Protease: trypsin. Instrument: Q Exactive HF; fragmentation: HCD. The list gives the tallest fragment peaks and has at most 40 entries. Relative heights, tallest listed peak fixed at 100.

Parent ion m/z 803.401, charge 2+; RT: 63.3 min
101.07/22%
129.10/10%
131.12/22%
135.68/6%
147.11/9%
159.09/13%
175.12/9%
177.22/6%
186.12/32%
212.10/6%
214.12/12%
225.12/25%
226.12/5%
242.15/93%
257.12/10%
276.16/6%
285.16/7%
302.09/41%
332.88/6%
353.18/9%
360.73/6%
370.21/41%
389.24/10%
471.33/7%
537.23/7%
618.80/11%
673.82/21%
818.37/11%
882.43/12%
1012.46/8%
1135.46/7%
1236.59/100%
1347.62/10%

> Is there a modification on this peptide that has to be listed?
Negative.

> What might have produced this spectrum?
#1 LQQPQEAQMYLEK [99%]

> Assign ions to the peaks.
101.07 is imm(Q), 129.10 is y1-H2O, 147.11 is y1, 225.12 is b2-NH3, 226.12 is QP internal, 242.15 is b2, 257.12 is QQ internal, 276.16 is y2, 353.18 is b3-NH3, 370.21 is b3, 389.24 is y3, 618.80 is y10²⁺, 673.82 is y11-H2O²⁺, 882.43 is y7, 1236.59 is y10, 1347.62 is y11-NH3